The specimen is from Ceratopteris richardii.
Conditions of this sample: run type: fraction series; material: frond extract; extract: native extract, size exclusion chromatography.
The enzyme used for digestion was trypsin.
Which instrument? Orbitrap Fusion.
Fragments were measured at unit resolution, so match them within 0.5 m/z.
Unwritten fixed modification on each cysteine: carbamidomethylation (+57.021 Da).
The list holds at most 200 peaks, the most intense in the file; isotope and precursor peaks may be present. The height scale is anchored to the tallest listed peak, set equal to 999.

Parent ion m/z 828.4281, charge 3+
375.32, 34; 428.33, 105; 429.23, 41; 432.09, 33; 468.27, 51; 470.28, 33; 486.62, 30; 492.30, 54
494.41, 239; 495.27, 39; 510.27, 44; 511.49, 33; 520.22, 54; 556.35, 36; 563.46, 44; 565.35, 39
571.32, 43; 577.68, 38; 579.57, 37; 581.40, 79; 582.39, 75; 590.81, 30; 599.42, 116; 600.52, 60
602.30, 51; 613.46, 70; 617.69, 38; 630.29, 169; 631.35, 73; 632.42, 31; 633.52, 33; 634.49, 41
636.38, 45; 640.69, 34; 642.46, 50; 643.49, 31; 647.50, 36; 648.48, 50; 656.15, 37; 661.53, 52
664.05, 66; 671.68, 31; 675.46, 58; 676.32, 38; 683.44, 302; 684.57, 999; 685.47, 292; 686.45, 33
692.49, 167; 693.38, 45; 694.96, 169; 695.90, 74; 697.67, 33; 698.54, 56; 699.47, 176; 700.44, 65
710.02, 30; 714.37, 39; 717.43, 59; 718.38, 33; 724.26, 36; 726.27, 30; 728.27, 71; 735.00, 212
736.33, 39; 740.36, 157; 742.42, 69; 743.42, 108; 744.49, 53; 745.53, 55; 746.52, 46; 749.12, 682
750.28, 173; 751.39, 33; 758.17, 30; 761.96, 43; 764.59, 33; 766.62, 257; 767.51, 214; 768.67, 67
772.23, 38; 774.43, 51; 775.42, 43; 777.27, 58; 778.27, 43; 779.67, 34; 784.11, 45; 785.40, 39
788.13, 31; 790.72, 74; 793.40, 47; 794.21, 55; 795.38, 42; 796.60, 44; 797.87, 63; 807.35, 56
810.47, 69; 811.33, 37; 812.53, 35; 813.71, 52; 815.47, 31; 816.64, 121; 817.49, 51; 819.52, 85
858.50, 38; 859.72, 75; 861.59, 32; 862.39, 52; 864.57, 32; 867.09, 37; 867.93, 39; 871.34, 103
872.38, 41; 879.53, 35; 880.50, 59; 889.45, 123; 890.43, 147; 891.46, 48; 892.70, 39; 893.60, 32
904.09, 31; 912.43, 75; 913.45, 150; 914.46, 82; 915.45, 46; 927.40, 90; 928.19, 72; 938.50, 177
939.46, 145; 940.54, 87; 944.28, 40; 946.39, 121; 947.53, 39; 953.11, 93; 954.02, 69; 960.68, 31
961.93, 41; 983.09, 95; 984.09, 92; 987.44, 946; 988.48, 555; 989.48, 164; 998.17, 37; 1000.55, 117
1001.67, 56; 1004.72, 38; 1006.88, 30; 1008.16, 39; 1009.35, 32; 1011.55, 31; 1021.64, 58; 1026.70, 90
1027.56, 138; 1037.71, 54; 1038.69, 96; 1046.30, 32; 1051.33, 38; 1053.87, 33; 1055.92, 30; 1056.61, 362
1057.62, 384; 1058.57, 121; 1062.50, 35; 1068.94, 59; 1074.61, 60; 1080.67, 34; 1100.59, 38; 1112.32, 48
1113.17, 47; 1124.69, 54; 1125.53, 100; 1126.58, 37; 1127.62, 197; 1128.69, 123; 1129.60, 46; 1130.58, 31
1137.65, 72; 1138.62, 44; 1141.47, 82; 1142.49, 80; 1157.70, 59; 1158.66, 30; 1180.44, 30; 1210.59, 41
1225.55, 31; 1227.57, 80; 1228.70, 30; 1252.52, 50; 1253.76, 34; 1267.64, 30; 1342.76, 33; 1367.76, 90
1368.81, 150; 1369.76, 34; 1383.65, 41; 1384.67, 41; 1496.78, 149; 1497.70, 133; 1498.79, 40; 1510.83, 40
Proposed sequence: AEEALHDFVNVTGIPFLPTPMGK
Certainty: secure
Modifications: none | Chemical formula: C114H175N27O33S | Calculated monoisotopic mass: 2482.2566 Da | Mass error: +2.3 ppm | Matched intensity: 28% | Protein: 2-hydroxyacyl-CoA lyase (KP509_25G075700, A0A8T2RUJ0) | Taxon: Ceratopteris richardii | Precursor neutral mass: 2482.262 Da
Ions assigned:
ion	m/z
y9	987.44
b14++	749.12
y9 13C	988.48
b13-H2O++	683.44
y9++	494.41
y6	630.29
b13++	692.49
b14-NH3++ or b14-H2O++	740.36
b8	913.45
b14	1496.78
y8	890.43
b14 13C	1497.70
y7	743.42
b16++	871.34
b17++	927.40
b19++	1026.70
b8 13C	914.46
y6 13C	631.35
y11	1157.70
y7 13C	744.49
y8 13C	891.46
b13 13C	1384.67
b13	1383.65
y10	1100.59
b11	1225.55
y11 13C	1158.66